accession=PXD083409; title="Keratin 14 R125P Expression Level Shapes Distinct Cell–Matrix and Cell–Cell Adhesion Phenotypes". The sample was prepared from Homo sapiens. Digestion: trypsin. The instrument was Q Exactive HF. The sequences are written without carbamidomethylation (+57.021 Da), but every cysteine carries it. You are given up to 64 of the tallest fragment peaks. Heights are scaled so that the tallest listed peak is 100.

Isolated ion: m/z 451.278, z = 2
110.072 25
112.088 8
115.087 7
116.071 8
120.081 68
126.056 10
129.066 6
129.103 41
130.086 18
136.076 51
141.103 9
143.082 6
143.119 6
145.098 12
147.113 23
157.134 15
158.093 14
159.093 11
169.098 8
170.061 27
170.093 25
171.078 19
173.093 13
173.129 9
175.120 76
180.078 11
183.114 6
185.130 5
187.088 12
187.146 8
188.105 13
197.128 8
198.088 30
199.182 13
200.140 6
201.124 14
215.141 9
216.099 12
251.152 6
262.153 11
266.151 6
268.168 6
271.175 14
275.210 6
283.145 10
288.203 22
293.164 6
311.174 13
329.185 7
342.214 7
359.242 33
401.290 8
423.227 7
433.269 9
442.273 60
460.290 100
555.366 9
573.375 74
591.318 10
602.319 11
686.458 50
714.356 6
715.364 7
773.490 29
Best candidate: QSLLTAIR
ID confidence: 99%
Modified residues: none | Formula: C39H72N12O12 | Monoisotopic mass: 900.5393 Da | Intensity explained: 51% | Protein match: Cordon-bleu protein-like 1 (COBLL1, Q53SF7) | Location: 1083-1090 | Organism: Homo sapiens | Neutral mass: 900.541 Da
Assignments: 112.088: R-NH3 immonium | 145.098: internal TA-CO | 157.134: internal AI-CO | 158.093: y1-NH3 | 173.093: internal TA | 173.129: internal SL-CO | 175.120: y1 | 183.114: internal SL-H2O | 185.130: internal AI | 187.146: internal LT-CO | 188.105: a2 | 197.128: internal LT-H2O | 198.088: b2-H2O | 201.124: internal SL | 215.141: internal LT | 216.099: b2 | 271.175: y2-NH3 | 288.203: y2 | 311.174: b3-H2O | 329.185: b3 | 342.214: y3-NH3 | 359.242: y3 | 460.290: y4 | 555.366: y5-H2O | 573.375: y5 | 686.458: y6 | 773.490: y7